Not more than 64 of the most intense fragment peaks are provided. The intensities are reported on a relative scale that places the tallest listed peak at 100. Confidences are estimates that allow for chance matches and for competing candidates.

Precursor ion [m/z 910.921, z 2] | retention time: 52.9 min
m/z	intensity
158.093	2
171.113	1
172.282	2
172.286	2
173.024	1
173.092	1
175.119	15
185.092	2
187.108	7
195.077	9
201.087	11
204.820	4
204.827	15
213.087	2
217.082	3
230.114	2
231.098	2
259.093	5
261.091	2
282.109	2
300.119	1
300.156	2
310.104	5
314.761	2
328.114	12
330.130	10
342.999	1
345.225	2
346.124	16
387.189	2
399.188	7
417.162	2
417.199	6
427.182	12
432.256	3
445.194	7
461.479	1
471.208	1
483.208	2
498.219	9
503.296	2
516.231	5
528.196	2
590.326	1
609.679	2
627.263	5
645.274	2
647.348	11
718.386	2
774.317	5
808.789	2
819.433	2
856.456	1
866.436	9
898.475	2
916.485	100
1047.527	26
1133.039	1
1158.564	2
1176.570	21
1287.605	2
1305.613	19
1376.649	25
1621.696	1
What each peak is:
916.485	y10
1047.527	y11
1376.649	y14
1176.570	y12
1305.613	y13
346.124	b3
175.119	y1
427.182	b4-H2O
328.114	b3-H2O
201.087	int. AE
647.348	y7
330.130	int. AEE
498.219	b5-H2O
445.194	b4
417.199	a4
516.231	b5
774.317	b7
627.263	b6-H2O
259.093	int. EE
217.082	int. TD
432.256	y4
300.156	int. VAE
213.087	b2-H2O
1287.605	y13-H2O
645.274	b6
158.093	y1-NH3
387.189	int. TDVA
819.433	y9
718.386	y8
261.091	int. EM
898.475	y10-H2O
230.114	int. TAG
345.225	y3
231.098	b2
503.296	y5
1158.564	y12-H2O
171.113	int. VA
590.326	y6
173.092	int. TA
Candidate: ETDVAEEMPTAGSASAVR (prob. 0.99)
Modified residues: none
Chemical formula: C73H121N21O31S
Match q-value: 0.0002
Observed mass: 1819.827 Da
Residues the ladder does not order: E1-T2, A16-V17

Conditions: Peptides were produced with trypsin as the protease. Acquisition instrument: Q Exactive.